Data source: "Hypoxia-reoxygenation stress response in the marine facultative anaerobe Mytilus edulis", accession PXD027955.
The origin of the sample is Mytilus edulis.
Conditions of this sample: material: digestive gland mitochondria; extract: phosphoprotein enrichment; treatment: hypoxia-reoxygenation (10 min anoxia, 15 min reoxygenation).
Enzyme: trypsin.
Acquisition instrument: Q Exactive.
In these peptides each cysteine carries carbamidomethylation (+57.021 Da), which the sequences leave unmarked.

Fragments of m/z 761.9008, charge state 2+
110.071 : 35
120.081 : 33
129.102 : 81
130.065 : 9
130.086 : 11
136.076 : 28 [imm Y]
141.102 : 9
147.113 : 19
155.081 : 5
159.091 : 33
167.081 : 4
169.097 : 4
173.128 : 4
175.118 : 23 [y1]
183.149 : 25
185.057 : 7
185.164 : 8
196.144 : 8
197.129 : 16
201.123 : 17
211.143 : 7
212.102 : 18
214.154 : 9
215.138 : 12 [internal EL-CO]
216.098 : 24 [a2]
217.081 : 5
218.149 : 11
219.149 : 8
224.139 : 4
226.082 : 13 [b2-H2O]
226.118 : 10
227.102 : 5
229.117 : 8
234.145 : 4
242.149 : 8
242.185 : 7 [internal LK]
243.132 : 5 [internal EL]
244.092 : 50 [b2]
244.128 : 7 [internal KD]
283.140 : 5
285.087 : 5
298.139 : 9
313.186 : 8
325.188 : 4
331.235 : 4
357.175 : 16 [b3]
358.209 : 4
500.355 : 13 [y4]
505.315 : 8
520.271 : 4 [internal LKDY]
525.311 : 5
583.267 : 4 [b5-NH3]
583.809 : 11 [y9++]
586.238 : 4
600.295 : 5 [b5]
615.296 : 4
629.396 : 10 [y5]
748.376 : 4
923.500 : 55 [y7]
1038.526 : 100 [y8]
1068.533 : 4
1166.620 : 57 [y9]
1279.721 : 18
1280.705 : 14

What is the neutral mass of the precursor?
The neutral mass is 1521.787 Da, from (m/z − 1.00728) × 2.

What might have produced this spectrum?
NELKDYMELLVR
Posterior probability: 0.99

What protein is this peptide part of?
Fe-S oxidoreductase (MEDL_30065, A0A8S3SE58), residues 272 to 283.

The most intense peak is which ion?
m/z 1038.526 represents y8, namely the last 8 residues (DYMELLVR), charge 1+.

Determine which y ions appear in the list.
y1, y4, y5, y7, y8 and y9.